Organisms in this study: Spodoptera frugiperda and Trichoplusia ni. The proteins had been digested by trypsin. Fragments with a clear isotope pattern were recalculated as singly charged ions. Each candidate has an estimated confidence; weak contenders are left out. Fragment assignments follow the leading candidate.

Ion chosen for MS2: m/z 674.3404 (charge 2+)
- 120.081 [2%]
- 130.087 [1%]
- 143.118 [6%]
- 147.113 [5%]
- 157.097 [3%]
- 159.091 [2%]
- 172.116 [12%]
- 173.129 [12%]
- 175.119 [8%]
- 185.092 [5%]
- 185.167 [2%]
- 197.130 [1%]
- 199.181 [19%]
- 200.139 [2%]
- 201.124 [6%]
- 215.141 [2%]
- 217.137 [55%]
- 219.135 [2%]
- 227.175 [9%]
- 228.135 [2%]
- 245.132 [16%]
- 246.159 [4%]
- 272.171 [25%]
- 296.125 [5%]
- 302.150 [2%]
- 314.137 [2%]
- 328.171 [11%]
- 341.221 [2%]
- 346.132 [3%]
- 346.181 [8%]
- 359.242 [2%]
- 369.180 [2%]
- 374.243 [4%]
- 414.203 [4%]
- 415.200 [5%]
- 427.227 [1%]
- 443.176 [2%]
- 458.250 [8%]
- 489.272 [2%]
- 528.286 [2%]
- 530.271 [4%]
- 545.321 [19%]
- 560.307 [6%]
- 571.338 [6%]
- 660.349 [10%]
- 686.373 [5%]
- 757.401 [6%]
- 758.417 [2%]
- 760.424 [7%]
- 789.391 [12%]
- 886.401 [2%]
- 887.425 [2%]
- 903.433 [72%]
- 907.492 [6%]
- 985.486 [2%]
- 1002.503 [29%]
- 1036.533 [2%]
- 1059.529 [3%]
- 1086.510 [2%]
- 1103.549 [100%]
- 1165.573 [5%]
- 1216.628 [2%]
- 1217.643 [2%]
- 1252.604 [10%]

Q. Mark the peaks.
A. 175.119 y1 +R, 246.159 y2 +A, 359.242 y3 +I, 545.321 y4 +W, 660.349 y5 +D, 789.391 y6 +E, 903.433 y7 +N, 1002.503 y8 +V, 1103.549 y9 +T, 1216.628 y10 +I, 245.132 b2 +MI, 346.181 b3 +T, 886.401 y7-NH3, 328.171 b3-H2O, 217.137 a2, 173.129 TV-CO internal, 197.130 IT-H2O internal, 201.124 TV internal, 215.141 IT internal, 415.200 DWI internal, 159.091 W immonium

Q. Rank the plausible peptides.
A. MITVNEDWIAR
Est. probability: 99%
Lower-ranked matches: n/a

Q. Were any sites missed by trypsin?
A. None present.